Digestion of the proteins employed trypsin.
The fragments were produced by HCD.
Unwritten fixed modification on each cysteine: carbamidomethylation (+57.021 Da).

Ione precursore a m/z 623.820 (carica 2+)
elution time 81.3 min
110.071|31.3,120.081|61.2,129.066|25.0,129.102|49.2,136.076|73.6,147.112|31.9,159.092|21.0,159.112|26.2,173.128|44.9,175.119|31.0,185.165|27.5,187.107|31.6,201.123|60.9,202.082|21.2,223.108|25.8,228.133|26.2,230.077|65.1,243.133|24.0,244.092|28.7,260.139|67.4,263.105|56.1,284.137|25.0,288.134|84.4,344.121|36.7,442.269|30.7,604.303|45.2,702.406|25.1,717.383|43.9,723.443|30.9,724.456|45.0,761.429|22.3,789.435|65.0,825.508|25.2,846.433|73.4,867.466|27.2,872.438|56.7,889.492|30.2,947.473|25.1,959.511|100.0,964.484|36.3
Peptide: TWIEISGTSPR - 90%
Modified residues: none | Molecular formula: C55H87N15O18 | Bonds covered: 5 of 10 | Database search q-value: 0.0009 | Protein match: Protein transport protein SEC61 subunit alpha (SEC61, Q9P8E3) | Location: 378-388 | Species: Candida albicans | Precursor neutral mass: 1245.625 Da | Residues whose order the peaks leave open: T1-W2, S6-P10
Assigned peaks:
959.511	y9
288.134	b2
846.433	y8
260.139	a2
604.303	y6
717.383	y7
175.119	y1
159.092	Imm-W